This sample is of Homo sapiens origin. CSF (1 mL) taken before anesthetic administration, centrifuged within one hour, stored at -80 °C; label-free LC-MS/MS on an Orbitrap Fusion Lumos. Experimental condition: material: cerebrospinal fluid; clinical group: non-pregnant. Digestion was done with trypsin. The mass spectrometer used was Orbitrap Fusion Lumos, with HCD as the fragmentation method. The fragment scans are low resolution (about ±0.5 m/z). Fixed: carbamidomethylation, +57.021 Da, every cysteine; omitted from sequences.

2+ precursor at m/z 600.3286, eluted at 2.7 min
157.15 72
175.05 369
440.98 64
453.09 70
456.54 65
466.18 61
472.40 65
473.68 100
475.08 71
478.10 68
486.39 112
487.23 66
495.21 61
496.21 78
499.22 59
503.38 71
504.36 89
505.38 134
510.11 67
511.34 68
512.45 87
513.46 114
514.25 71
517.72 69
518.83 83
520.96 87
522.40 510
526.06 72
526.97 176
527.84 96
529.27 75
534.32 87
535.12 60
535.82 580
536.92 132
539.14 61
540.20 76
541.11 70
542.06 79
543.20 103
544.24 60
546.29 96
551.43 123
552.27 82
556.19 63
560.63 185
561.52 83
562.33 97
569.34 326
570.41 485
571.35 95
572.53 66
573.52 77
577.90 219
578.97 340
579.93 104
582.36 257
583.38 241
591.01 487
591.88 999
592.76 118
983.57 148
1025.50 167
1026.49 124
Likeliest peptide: RLHYANNRR (85%); or something else (15%)
Chemical formula: C50H82N22O13 | Theoretical neutral mass: 1198.6432 Da | Precursor error: -0.4 ppm | Matched intensity: 24% | Source protein: Autotaxin (ENPP2, Q13822) | Residues: 432-440 | Precursor neutral mass: 1198.643 Da
Fragment annotation:
mz,ion
157.15,y_1-H2O
175.05,y_1
522.40,y_8++
570.41,b_4
571.35,b_4 iso1
591.01,precursor-H2O++
1025.50,b_8
1026.49,b_8 iso1